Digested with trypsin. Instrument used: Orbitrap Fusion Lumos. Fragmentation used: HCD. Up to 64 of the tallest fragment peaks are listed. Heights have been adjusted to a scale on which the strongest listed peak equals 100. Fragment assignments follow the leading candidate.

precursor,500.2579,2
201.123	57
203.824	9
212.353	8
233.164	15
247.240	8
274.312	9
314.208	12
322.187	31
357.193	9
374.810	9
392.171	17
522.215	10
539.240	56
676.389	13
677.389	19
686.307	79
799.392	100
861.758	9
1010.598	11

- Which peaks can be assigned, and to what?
  392.171 [y3 +GC[Carbamidomethyl]R], 539.240 [y4 +F], 686.307 [y5 +F], 799.392 [y6 +L], 201.123 [b2 +SI], 314.208 [b3 +L], 522.215 [y4-17]

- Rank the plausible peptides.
  SILFFGC[Carbamidomethyl]R (very strong, 99%)

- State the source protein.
  NADPH--cytochrome P450 reductase (cprA, G0S5R5, Chaetomium thermophilum), residues 689 to 696.

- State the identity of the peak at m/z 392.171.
  Identity of m/z 392.171: y3 - the last 3 residues (GCR), charge 1+.

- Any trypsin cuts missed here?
  Missed sites: 0.

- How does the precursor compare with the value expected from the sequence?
  Against the calculated m/z of 500.2577, the error is +0.5 ppm.